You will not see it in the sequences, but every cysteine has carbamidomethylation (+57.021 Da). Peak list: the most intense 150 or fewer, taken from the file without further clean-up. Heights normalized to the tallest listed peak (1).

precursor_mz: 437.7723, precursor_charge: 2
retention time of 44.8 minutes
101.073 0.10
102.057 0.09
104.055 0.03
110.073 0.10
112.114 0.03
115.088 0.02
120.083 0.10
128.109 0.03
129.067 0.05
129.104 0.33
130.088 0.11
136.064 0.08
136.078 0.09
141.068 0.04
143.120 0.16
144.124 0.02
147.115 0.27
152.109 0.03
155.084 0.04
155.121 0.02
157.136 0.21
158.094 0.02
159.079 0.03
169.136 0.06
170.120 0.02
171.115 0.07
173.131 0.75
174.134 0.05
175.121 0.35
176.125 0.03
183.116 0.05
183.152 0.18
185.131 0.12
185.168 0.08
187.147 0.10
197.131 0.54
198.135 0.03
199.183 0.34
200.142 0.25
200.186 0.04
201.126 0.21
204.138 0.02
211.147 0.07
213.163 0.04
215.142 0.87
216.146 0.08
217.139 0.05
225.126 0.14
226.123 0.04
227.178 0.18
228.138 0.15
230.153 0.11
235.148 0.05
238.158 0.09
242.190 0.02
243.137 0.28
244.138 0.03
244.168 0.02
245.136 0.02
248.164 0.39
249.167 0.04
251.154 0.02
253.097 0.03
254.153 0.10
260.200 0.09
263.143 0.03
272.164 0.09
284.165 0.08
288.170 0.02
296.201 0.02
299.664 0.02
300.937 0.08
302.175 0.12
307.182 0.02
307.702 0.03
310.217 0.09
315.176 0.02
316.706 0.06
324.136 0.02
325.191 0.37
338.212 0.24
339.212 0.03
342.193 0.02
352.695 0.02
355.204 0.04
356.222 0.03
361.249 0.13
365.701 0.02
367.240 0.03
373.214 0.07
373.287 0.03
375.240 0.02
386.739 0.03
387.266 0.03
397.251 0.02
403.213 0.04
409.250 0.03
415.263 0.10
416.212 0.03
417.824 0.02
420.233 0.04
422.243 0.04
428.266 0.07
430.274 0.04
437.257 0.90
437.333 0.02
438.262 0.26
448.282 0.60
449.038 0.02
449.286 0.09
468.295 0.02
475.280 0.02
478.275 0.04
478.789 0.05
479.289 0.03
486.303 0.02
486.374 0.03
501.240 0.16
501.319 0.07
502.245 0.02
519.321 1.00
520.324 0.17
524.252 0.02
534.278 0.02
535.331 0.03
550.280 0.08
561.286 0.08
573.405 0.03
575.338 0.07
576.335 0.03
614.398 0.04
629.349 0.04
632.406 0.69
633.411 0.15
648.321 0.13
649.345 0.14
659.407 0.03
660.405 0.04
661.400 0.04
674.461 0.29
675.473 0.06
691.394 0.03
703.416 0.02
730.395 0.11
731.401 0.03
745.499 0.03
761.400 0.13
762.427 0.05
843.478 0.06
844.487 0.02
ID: ELLASLTK
Estimated probability: 99%
Modified residues: none; Molecular formula: C39H71N9O13; Precursor mass error: +14.7 ppm; Intensity explained: 40%; Bond coverage: 7 of 7; Taxon: Carnobacterium maltaromaticum; Measured neutral mass: 873.530 Da; Order taken from the database: none
Fragment assignments: 147.115 -> y(1), 248.164 -> y(2), 361.249 -> y(3), 448.282 -> y(4), 519.321 -> y(5), 632.406 -> y(6), 316.706 -> y(6)^2, 745.499 -> y(7), 243.137 -> b(2), 356.222 -> b(3), 129.104 -> y(1)-H2O, 130.088 -> y(1)-NH3, 230.153 -> y(2)-H2O, 430.274 -> y(4)-H2O, 614.398 -> y(6)-H2O, 307.702 -> y(6)-H2O^2, 225.126 -> b(2)-H2O, 338.212 -> b(3)-H2O, 409.250 -> b(4)-H2O, 102.057 -> a(1), 215.142 -> a(2), 254.153 -> internal LAS-H2O, 272.164 -> internal LAS, 284.165 -> internal SLT-H2O, 302.175 -> internal SLT, 373.214 -> internal ASLT, 216.146 -> a(2) 13C, 244.138 -> b(2) 13C, 249.167 -> y(2) 13C, 449.286 -> y(4) 13C, 520.324 -> y(5) 13C, 633.411 -> y(6) 13C

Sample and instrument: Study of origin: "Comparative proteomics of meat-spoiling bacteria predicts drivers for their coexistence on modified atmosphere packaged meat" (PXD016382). The sample: material: bacterial cells; medium: meat simulation medium; time: exponential growth phase. Cleaved with trypsin. The peptide ions were fragmented by HCD; the mass spectrometer was Q Exactive HF-X.